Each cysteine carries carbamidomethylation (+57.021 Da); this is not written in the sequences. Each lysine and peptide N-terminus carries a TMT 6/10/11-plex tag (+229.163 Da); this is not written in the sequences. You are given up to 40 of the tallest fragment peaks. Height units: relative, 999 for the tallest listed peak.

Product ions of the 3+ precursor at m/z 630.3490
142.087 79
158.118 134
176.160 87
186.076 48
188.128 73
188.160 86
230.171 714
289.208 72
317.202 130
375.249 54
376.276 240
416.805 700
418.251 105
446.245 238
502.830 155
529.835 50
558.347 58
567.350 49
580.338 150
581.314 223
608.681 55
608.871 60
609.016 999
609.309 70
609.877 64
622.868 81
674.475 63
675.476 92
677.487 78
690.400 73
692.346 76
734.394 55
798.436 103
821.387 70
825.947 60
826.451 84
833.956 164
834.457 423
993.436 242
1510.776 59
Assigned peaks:
- y1 +K, 376.276
- y3(2+) +VK, 416.805
- y5(2+) +GD, 502.830
- y6(2+) +E, 567.350
- b1 +S, 317.202
- b2 +E, 446.245
- b3 +Y, 609.309
- y6-H2O(2+), 558.347
- b4-CH4SO, 692.346
- b5-CH4SO, 821.387
- b7-CH4SO, 993.436
- a1, 289.208
- a2, 418.251
- a3, 581.314
- precursor-CH4SO(3+), 609.016
- intact tag, 230.171
Plausible peptides:
1. SEYM[Oxidation]EGDVKK 99%
PTMs: oxidation on M4 | Formula: C74[13C]12H140N15[15N]3O26S | Theoretical neutral mass: 1888.0221 Da | Bond coverage: 7 of 9 | Protein match: Aminopeptidase N (Anpep, P97449) | Position in protein: 196-205 | Protein's organism: Mus musculus | Observed mass: 1888.025 Da

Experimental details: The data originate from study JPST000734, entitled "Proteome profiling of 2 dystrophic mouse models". organism=Mus musculus. Recorded for this sample: strain: C57BL/6 background; material: tibialis anterior muscle; health: mixed: healthy and Duchenne muscular dystrophy models; time: 16 weeks of age; multiplexed genotypes: wild type, mdx, mdx52 (3 mice each); fraction: IEF fraction 60. The protein sample was treated with trypsin for digestion. Which instrument and fragmentation? Q Exactive and HCD.